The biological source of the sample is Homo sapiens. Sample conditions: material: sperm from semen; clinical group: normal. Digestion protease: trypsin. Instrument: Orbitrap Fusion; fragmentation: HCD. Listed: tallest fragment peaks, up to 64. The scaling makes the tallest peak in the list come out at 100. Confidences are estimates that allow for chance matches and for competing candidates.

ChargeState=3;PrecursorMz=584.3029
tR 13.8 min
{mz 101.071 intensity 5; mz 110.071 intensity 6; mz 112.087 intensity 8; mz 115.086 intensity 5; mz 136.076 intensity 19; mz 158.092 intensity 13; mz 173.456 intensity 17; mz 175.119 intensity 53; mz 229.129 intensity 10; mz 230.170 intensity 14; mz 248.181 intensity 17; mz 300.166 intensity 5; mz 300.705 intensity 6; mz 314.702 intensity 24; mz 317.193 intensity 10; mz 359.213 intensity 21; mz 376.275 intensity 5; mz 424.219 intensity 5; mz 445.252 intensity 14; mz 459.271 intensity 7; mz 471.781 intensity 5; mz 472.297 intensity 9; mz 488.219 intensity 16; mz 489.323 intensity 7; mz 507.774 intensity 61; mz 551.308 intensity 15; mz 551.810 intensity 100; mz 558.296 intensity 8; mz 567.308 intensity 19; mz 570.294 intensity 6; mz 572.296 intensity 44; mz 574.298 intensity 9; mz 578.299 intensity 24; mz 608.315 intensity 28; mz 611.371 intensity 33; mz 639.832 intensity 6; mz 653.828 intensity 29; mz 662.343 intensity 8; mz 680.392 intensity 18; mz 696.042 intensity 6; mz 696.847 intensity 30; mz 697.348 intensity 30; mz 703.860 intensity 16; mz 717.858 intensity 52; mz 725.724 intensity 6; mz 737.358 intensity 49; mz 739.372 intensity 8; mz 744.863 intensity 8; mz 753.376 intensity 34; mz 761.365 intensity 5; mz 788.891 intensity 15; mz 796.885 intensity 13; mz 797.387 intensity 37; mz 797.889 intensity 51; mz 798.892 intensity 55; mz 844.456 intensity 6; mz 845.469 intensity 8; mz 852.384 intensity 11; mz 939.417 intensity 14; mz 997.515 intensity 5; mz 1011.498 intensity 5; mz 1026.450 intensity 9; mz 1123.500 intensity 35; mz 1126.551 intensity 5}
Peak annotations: y1 +R = 175.119 | y3 +AA = 317.193 | y4 +Q = 445.252 | y5 +Y = 608.315 | y6 +E = 737.358 | y7 +D = 852.384 | y8 +S = 939.417 | y9 +S = 1026.450 | y10 +P = 1123.500 | y12^2 +LR = 696.847 | b1 +[TMT6plex]-E = 359.213 | b2 +L = 472.297 | b3^2 +R = 314.702 | b7^2 = 507.774 | b8^2 +E = 572.296 | b9^2 +Y = 653.828 | b10^2 +Q = 717.858 | b11^2 +A = 753.376 | b12^2 +A = 788.891 | y1-NH3 = 158.092 | y2-NH3 = 229.129 | y3-NH3 = 300.166 | b3-NH3 = 611.371 | b7-NH3 = 997.515 | b8-NH3 = 1126.551 | b11-NH3^2 = 744.863 | precursor-H2O^3 = 578.299 | immonium Q = 101.071 | immonium R-NH3 = 112.087 | immonium Y = 136.076 | intact tag = 230.170 | y12^2 M+1 = 697.348
Shortlist:
  [TMT6plex]-ELRPSSDEYQAAR - 99%
Modified residues: a TMT 6/10/11-plex tag on the N-terminus | Calculated monoisotopic mass: 1749.8849 Da | Error: +1.1 ppm | Bond coverage: 12 of 12 | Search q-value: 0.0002 | Protein match: Cilia- and flagella-associated protein 74 (CFAP74, Q9C0B2) | Organism: Homo sapiens | Precursor neutral mass: 1749.887 Da